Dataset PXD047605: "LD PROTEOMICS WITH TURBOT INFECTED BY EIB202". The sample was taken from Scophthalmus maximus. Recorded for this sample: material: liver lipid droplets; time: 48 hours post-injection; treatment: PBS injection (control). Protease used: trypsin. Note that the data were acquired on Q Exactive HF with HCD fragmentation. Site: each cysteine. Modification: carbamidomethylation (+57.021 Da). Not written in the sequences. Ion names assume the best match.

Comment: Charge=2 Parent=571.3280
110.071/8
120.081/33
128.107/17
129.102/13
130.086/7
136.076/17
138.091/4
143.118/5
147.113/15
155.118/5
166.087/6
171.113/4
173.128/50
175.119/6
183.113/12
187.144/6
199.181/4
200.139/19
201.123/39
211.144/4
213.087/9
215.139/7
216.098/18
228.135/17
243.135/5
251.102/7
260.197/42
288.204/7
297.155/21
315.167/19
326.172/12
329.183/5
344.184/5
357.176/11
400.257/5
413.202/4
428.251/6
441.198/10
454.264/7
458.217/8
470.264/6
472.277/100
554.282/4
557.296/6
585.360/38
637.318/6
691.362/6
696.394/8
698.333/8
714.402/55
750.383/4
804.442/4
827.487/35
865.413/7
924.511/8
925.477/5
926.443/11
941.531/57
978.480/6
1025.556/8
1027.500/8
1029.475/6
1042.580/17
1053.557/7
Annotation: [(147.11, "y1"), (260.20, "y2"), (472.28, "y4"), (585.36, "y5"), (714.40, "y6"), (827.49, "y7"), (941.53, "y8"), (1042.58, "y9"), (201.12, "b2"), (315.17, "b3"), (428.25, "b4"), (557.30, "b5"), (129.10, "y1-H2O"), (130.09, "y1-NH3"), (454.26, "y4-H2O"), (696.39, "y6-H2O"), (924.51, "y8-NH3"), (1025.56, "y9-NH3"), (183.11, "b2-H2O"), (297.16, "b3-H2O"), (173.13, "a2"), (400.26, "a4"), (200.14, "NL-CO internal"), (211.14, "IP internal"), (213.09, "PD internal"), (215.14, "LE-CO internal"), (216.10, "TN internal"), (228.14, "NL internal"), (243.14, "LE internal"), (326.17, "IPD internal"), (329.18, "TNL internal"), (357.18, "NLE internal"), (470.26, "NLEI internal")]
Call: VTNLEIPDLK (99%)
Modified residues: none
Calculated monoisotopic mass: 1140.6390 Da
Precursor error: +2.1 ppm
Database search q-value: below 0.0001
Precursor neutral mass: 1140.641 Da